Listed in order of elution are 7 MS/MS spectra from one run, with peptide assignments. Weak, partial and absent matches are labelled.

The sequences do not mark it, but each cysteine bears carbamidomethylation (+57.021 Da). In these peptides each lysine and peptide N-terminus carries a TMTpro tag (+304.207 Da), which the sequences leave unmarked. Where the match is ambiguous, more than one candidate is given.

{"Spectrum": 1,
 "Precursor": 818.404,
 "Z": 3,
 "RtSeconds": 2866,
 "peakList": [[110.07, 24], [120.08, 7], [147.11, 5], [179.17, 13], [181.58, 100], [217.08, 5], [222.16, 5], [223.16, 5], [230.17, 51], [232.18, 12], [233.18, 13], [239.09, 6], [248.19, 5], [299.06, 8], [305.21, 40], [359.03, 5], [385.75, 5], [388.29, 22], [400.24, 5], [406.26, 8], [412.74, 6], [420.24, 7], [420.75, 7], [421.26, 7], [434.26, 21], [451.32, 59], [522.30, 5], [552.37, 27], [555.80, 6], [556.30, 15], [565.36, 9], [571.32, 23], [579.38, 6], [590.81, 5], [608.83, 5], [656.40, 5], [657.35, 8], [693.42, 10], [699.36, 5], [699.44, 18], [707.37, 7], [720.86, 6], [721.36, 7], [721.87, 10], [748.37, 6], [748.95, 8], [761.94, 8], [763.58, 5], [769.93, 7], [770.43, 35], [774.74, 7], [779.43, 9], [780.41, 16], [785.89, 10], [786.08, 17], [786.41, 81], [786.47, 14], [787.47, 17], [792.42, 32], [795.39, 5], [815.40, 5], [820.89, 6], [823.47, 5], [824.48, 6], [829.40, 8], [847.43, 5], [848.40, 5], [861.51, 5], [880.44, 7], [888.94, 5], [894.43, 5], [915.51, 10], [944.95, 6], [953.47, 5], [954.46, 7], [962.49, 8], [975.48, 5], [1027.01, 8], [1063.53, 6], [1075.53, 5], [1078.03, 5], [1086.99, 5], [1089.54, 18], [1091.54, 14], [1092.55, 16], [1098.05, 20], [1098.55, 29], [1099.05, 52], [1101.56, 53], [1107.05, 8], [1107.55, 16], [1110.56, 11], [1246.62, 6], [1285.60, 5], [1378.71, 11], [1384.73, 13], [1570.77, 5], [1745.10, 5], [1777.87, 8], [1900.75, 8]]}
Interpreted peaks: 110.07 (H immonium); 120.08 (F immonium); 305.21 (whole tag); 406.26 (a_1); 420.75 (b_4++); 434.26 (b_1); 451.32 (y_1); 552.37 (y_2); 555.80 (b_7-H3PO4++); 571.32 (b_2); 656.40 (a_3); 699.44 (y_3); 720.86 (b_10-H3PO4++); 721.36 (b_10-H3PO4++ iso1); 721.87 (b_10-H3PO4++ iso2); 786.47 (y_4); 823.47 (b_4-NH3); 915.51 (y_5)
Matches:
1. EHIRSNS(ph)SNEESFTK, probability 60%
2. EHIRS(ph)NSSNEESFTK, probability 35%
The fragments leave the site open.

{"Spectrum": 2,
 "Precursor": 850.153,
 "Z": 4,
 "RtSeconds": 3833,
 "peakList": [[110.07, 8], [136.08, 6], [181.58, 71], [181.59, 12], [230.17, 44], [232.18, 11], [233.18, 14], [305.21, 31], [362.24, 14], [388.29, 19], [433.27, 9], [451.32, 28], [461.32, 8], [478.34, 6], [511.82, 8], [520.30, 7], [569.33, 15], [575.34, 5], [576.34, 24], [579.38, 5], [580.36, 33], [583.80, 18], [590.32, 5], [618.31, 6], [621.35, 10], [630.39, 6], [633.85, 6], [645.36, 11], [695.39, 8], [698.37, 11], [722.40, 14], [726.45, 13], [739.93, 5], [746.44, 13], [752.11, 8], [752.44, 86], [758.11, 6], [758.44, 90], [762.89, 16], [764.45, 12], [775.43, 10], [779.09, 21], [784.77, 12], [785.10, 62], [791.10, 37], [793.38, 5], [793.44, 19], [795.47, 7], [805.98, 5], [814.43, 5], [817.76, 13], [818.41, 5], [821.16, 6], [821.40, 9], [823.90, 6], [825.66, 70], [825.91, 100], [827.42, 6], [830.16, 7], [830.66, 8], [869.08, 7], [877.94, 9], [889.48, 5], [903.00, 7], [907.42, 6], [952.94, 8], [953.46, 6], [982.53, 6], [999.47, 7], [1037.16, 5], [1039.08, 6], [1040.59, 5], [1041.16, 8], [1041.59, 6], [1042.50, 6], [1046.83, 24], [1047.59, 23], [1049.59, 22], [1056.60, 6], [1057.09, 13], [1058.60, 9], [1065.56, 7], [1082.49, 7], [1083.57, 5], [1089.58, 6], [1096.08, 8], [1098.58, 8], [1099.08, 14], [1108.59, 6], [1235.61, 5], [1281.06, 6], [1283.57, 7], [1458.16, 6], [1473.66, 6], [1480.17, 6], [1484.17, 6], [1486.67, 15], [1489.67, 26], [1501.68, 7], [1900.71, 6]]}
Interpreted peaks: 136.08 (Y immonium); 305.21 (whole tag); 362.24 (b_1); 451.32 (y_1); 511.82 (b_4++); 569.33 (b_5++); 580.36 (y_2); 583.80 (y_7++); 590.32 (b_3); 618.31 (y_8-H3PO4++); 633.85 (b_6++); 695.39 (y_3); 698.37 (b_7++); 762.89 (b_8++); 818.41 (b_9-H2O++); 823.90 (y_11-H3PO4++); 825.66 (precursor-H3PO4++++); 825.91 (precursor-H3PO4++++ iso1); 827.42 (b_9++); 877.94 (b_10++); 952.94 (y_13-H3PO4++); 1235.61 (y_8-H3PO4)
Matches:
1. GNNKDEEEETYFS(ph)GREEDEK, probability 98%
Mods: phosphorylation on S13; Formula: C122[13C]21H221N30[15N]6O56P; Backbone bonds with an ion: 13 of 19; Order not fixed by the main ion series: Y11-S13, G14-E17

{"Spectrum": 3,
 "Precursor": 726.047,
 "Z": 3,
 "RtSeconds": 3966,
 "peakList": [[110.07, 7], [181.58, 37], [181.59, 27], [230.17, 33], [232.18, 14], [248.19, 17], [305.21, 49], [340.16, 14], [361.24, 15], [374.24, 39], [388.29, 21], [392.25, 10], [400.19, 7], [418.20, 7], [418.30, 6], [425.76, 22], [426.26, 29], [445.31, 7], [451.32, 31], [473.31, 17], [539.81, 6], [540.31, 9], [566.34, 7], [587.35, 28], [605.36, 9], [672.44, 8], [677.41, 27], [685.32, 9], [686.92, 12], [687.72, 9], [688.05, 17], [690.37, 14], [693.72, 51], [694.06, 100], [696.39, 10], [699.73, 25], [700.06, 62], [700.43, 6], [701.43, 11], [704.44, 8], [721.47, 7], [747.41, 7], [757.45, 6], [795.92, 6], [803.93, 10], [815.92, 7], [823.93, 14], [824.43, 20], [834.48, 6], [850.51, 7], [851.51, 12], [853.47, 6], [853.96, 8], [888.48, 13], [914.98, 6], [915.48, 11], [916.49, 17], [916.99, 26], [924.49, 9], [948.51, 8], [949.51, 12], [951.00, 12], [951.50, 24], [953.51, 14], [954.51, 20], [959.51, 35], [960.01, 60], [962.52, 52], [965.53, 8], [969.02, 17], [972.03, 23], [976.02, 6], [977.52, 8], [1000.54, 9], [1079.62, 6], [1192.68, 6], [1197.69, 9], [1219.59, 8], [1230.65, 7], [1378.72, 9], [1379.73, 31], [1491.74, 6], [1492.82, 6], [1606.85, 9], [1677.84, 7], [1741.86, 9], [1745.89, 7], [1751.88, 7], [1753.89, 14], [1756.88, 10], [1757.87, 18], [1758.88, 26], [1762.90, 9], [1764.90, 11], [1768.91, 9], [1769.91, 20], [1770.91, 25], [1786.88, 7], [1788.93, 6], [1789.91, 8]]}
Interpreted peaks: 305.21 (whole tag); 361.24 (y_3++); 425.76 (y_4++); 451.32 (y_1); 473.31 (b_2-H3PO4); 539.81 (y_6++); 587.35 (b_3-H3PO4); 685.32 (b_3); 700.43 (b_4-H3PO4); 704.44 (y_3-NH3); 721.47 (y_3); 757.45 (b_5-H3PO4); 850.51 (y_4); 948.51 (y_5-NH3); 965.53 (y_5); 1000.54 (b_7-H3PO4); 1378.72 (y_9)
Matches:
1. S(ph)VNIGNEIDENRK, probability 90%
Mods: phosphorylation on S1; Formula: C76[13C]14H153N22[15N]4O33P; Backbone bonds with an ion: 7 of 12; Order not fixed by the main ion series: S1-N3, G5-E7, N11-R12

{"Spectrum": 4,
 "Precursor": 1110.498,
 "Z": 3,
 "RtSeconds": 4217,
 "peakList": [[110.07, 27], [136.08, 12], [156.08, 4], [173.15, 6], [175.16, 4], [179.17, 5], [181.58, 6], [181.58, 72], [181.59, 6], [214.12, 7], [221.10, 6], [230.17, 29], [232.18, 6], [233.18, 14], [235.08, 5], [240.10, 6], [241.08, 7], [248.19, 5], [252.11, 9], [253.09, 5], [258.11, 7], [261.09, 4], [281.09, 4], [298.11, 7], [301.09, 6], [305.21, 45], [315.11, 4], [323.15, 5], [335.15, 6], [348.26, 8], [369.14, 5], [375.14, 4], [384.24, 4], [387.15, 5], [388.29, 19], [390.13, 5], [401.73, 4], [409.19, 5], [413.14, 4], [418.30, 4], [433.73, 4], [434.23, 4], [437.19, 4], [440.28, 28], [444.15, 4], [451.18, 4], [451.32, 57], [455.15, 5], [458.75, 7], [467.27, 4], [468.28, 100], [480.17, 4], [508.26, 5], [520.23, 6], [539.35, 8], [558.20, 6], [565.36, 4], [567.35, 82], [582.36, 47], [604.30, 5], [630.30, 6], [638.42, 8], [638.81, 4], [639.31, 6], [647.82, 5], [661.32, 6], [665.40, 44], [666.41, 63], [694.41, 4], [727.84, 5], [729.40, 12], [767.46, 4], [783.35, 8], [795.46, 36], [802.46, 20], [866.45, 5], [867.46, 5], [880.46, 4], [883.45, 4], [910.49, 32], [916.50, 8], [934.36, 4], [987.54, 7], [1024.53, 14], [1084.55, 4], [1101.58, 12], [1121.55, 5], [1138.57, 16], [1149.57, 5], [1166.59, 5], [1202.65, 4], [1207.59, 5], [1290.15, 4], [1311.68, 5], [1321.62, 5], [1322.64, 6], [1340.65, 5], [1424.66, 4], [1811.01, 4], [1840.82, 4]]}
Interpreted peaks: 110.07 (H immonium); 136.08 (Y immonium); 214.12 (int. VN); 240.10 (int. EQ-H2O); 252.11 (int. NH); 258.11 (int. EQ); 261.09 (int. ME); 305.21 (whole tag); 323.15 (int. ANH); 369.14 (int. EEQ-H2O); 375.14 (int. NME); 387.15 (int. EEQ); 390.13 (int. MEE); 401.73 (y_4-CH4SO++); 433.73 (y_4++); 434.23 (y_4++ iso1); 437.19 (int. NANH); 440.28 (a_1); 451.32 (y_1); 468.28 (b_1); 539.35 (a_2); 567.35 (b_2); 582.36 (y_2); 638.42 (a_3); 665.40 (y_3-CH4SO); 666.41 (b_3); 729.40 (y_3); 767.46 (a_4); 795.46 (b_4); 802.46 (y_4-CH4SO); 866.45 (y_4); 867.46 (y_4 iso1); 910.49 (b_5); 916.50 (y_5-CH4SO); 987.54 (y_6-CH4SO); 1024.53 (b_6); 1101.58 (y_7-CH4SO); 1121.55 (b_7-NH3); 1138.57 (b_7); 1207.59 (b_8-H3PO4); 1321.62 (b_9-H3PO4); 1322.64 (b_9-H3PO4 iso1)
Matches:
1. YVVEDNNS(ph)NMEEEQVNANHM(ox)MK, probability 99%
Mods: phosphorylation on S8 and oxidation on M20; Formula: C122[13C]14H216N33[15N]4O51PS3; Backbone bonds with an ion: 11 of 21; Order not fixed by the main ion series: S8-N18

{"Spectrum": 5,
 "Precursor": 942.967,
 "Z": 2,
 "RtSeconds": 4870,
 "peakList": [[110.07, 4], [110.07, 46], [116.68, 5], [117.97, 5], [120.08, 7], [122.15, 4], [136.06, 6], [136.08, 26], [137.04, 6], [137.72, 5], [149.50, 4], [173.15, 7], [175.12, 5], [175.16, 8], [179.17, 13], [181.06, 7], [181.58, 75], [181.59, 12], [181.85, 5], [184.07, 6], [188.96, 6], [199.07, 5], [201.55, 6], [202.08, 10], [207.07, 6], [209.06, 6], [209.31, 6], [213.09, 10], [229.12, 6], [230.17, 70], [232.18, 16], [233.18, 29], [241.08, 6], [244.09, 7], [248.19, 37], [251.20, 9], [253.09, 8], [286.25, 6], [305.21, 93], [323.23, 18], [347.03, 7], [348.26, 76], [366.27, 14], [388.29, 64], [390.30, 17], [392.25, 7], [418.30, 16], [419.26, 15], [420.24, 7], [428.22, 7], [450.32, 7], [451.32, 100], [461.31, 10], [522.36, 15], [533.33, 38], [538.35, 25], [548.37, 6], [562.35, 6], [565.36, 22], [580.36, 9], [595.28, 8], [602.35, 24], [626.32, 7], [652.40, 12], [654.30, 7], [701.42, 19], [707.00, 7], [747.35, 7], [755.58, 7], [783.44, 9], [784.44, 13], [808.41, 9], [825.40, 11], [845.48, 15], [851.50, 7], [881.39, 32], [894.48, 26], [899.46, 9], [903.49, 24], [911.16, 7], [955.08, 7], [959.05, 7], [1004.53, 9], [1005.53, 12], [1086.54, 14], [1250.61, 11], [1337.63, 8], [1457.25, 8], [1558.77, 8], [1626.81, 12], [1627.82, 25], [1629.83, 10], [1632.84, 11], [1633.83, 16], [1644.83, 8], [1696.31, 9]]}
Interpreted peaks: 305.21 (whole tag); 390.30 (a_1); 418.30 (b_1); 451.32 (y_1); 533.33 (b_2); 538.35 (y_2); 602.35 (b_3-H3PO4); 652.40 (y_3); 701.42 (b_4-H3PO4); 783.44 (y_4); 1004.53 (b_7-H3PO4); 1086.54 (y_7)
Matches:
1. LDS(ph)VSTDMNSK, probability 99%
Mods: phosphorylation on S3; Formula: C63[13C]14H132N15[15N]4O30PS; Backbone bonds with an ion: 7 of 10; Order not fixed by the main ion series: S3-V4, S5-D7

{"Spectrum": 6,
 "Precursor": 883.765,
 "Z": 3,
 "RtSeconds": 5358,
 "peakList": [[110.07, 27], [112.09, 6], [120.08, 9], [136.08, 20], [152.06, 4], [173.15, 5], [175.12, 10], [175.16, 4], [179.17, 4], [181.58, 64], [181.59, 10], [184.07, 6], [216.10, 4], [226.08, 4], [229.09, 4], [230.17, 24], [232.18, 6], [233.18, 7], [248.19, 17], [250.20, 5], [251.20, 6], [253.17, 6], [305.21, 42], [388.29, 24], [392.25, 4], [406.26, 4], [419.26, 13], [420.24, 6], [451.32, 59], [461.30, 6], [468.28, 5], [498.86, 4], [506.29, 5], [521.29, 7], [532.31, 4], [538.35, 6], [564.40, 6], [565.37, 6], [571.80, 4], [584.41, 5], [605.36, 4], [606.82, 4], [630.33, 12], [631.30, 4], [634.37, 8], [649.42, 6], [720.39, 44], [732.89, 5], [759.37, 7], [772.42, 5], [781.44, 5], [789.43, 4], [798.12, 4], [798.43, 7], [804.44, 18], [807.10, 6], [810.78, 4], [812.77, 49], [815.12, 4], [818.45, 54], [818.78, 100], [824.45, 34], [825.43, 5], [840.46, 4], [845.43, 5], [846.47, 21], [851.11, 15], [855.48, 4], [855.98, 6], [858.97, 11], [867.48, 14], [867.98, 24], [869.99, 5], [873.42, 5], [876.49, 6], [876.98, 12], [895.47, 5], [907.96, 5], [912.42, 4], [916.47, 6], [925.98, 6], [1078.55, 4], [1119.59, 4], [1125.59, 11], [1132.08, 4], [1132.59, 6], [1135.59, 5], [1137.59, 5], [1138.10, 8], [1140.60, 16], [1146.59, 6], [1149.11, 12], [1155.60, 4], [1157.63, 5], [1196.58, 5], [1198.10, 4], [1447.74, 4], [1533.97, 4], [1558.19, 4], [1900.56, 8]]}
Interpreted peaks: 112.09 (R-NH3 immonium); 175.12 (y_1); 305.21 (whole tag); 419.26 (b_1); 506.29 (b_2); 571.80 (y_9++); 605.36 (b_3); 630.33 (y_5); 720.39 (b_4); 759.37 (y_6); 851.11 (precursor-H3PO4+++); 873.42 (y_7); 916.47 (y_15-H3PO4++); 1132.08 (b_17-H3PO4++); 1132.59 (b_17-H3PO4++ iso1)
Matches:
1. NSVDIRS(ph)IAS(ph)IRNEINNNR, probability 90%
Mods: phosphorylation on S7 and phosphorylation on S10; Formula: C96[13C]7H180N34[15N]2O41P2; Backbone bonds with an ion: 9 of 18; Order not fixed by the main ion series: I5-S10, I11-R12, I15-N18

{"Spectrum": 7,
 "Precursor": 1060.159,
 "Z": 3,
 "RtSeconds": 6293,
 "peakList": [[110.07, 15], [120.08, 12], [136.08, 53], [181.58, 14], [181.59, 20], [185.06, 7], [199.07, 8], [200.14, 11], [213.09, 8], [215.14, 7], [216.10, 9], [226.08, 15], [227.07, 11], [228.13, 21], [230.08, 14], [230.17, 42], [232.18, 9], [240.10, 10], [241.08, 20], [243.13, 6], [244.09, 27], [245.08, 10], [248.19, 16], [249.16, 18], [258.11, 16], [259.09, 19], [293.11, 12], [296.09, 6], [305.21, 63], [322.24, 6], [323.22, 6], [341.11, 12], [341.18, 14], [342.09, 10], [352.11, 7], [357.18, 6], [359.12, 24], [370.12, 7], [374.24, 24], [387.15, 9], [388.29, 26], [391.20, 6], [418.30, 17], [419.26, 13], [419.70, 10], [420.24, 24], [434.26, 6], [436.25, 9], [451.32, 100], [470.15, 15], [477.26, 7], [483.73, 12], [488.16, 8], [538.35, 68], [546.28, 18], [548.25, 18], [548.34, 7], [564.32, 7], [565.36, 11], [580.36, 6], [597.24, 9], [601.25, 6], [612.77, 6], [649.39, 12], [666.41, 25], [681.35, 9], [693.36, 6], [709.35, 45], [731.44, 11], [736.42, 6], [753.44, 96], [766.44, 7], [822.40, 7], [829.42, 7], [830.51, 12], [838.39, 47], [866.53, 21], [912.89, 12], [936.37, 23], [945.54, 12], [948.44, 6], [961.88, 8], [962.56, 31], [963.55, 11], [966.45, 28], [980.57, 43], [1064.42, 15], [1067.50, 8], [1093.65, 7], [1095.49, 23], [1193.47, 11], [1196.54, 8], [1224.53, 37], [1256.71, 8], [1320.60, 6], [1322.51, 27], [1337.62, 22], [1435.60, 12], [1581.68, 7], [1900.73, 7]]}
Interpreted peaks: 136.08 (Y immonium); 200.14 (int. IN-CO); 215.14 (int. EI-CO); 216.10 (int. SQ); 226.08 (int. NE-H2O); 227.07 (int. ED-H2O); 228.13 (int. IN); 230.08 (int. DN); 240.10 (int. EQ-H2O); 241.08 (int. EE-H2O); 243.13 (int. EI); 244.09 (int. NE); 245.08 (int. ED); 258.11 (int. EQ); 259.09 (int. EE); 293.11 (int. YE); 305.21 (whole tag); 341.11 (int. EDN-H2O); 359.12 (int. EDN); 387.15 (int. EQE); 391.20 (int. YIN); 420.24 (b_1); 451.32 (y_1); 477.26 (b_2); 488.16 (int. EDNE); 538.35 (y_2); 546.28 (b_3-H3PO4); 649.39 (y_3-NH3); 666.41 (y_3); 709.35 (b_4-H3PO4); 736.42 (y_4-NH3); 753.44 (y_4); 838.39 (b_5-H3PO4); 866.53 (y_5); 936.37 (b_5); 962.56 (y_6-H2O); 963.55 (y_6-NH3); 966.45 (b_6-H3PO4); 980.57 (y_6); 1064.42 (b_6); 1093.65 (y_7); 1095.49 (b_7-H3PO4); 1193.47 (b_7); 1224.53 (b_8-H3PO4); 1256.71 (y_8); 1322.51 (b_8); 1337.62 (b_9-H3PO4); 1435.60 (b_9); 1581.68 (b_11-H3PO4)
Matches:
1. DGS(ph)YEQEEIEDNEYINISQSK, probability 99%
Mods: phosphorylation on S3; Formula: C120[13C]14H207N28[15N]4O54P; Backbone bonds with an ion: 15 of 20; Order not fixed by the main ion series: S3-E5, E10-E13

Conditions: The sample derives from Plasmodium falciparum 3D7. Protease: trypsin. Peptides were fragmented with HCD and the spectra were recorded on Orbitrap Eclipse.